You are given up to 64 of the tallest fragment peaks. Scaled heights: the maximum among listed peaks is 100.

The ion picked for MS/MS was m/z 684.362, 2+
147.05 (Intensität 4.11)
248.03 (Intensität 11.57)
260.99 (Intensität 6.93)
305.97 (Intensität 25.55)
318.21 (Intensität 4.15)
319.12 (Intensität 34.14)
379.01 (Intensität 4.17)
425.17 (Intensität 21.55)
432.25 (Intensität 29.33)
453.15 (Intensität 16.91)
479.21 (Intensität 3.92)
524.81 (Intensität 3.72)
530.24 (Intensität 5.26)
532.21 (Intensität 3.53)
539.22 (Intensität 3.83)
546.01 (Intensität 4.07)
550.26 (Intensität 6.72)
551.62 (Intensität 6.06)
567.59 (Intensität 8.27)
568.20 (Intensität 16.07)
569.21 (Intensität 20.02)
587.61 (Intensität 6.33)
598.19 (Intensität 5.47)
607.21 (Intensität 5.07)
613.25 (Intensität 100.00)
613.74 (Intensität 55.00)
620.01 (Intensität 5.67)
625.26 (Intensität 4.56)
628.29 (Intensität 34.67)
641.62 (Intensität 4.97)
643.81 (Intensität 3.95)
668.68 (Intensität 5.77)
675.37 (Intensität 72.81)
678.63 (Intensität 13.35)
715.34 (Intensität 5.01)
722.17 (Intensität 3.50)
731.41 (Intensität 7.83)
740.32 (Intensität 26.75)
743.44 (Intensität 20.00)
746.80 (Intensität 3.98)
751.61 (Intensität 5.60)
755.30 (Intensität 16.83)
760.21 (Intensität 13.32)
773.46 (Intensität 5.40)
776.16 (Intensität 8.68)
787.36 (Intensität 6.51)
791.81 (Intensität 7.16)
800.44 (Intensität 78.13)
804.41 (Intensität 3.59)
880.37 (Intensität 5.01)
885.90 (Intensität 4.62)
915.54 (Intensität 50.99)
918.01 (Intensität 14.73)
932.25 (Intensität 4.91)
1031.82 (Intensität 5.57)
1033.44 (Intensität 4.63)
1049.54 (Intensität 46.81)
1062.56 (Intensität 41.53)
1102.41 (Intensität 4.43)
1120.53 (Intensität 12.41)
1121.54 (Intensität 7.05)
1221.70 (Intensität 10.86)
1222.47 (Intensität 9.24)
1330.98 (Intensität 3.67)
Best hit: AAYFDGDPVIATK
Reliability: near certain
Could also be: n/a
Calculated mass: 1366.6769 Da
Cleavages seen: 10 of 12
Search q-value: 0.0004
Protein: Cytochrome c Hsc (dsmv_1896, S7TXW5)
Location: 305-317
Taxon: Desulfococcus multivorans
Neutral mass: 1366.709 Da
Matched peaks: 147.05: y1, 248.03: y2, 319.12: y3, 432.25: y4, 628.29: y6, 743.44: y7, 800.44: y8, 915.54: y9, 1062.56: y10, 613.25: y11^2+, 453.15: b4, 568.20: b5, 625.26: b6, 740.32: b7, 1049.54: b10, 1120.53: b11, 1221.70: b12, 550.26: b5-H2O, 607.21: b6-H2O, 722.17: b7-H2O, 1102.41: b11-H2O, 425.17: a4, 305.97: b3 or y6-H2O^2+, 675.37: precursor-H2O^2+, 1121.54: b11 13C

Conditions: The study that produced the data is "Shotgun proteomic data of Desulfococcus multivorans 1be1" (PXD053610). Source organism: Desulfococcus multivorans DSM 2059. Proteogenomic study of how Desulfobacteraceae sulfate-reducing bacteria achieve nutritional versatility. Desulfococcus multivorans 1be1 was grown on many single substrates (17 conditions), and whole-cell soluble proteomes from three biological replicates per substrate were profiled by shotgun LC-MS/MS to find substrate-specific and constitutive proteins. Conditions of this sample: strain: 1be1 (DSM 2059); material: cells; extract: whole-cell lysate, tryptic digest (soluble proteins, shotgun). Digest: trypsin. The spectra were recorded on Bruker Daltonics amaZon series. Fragment m/z values are accurate only to about 0.5.